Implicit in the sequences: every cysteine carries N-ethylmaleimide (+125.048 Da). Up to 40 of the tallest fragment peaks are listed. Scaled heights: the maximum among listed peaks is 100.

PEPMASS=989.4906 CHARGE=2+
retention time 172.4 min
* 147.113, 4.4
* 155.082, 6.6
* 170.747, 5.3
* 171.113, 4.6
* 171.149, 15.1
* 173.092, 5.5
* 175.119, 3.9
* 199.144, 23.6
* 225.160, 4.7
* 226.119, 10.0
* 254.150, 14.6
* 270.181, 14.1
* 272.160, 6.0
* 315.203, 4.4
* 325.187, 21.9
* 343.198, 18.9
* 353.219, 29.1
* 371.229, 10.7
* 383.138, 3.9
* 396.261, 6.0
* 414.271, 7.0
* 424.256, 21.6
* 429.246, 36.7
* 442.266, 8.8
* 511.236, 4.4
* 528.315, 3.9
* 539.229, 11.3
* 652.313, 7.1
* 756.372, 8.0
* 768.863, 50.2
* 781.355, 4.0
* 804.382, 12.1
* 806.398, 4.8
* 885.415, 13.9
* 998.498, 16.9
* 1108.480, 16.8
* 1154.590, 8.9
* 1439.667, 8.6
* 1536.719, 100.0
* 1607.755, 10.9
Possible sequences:
* VVATAPGCGVIECVPNAK 99%
Modifications: only the fixed ones | Molecular formula: C86H140N22O27S2 | Protein match: Phosphatidylinositol 4-kinase alpha (Pi4KIIIalpha, Q9U1K8) | Observed mass: 1976.967 Da | Order not fixed by the main ion series: G7-C8, G9-V10, P15-A17
Ions assigned:
147.113	y1 +K
429.246	y4 +PNA
528.315	y5 +V
756.372	y6 +C
885.415	y7 +E
998.498	y8 +I
1154.590	y10 +GV
1439.667	y12 +GC
1536.719	y13 +P
768.863	y13++
1607.755	y14 +A
804.382	y14++
199.144	b2 +VV
270.181	b3 +A
371.229	b4 +T
442.266	b5 +A
353.219	b4-H2O
424.256	b5-H2O
171.149	a2
414.271	a5
155.082	internal PG
171.113	internal VA
173.092	internal AT
226.119	internal APG
254.150	internal VAT-H2O
272.160	internal VAT
343.198	internal VATA
383.138	internal PGC
539.229	internal CVPN
652.313	internal PGCGVI

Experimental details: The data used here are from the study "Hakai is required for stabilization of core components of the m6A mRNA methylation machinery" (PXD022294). The sample originates from Drosophila melanogaster. Conditions of this sample: strain: S2R+; material: cells; genotype: control knockdown (lacZ dsRNA). Cleaved with trypsin. MS instrument: Q Exactive Plus | fragmentation: HCD.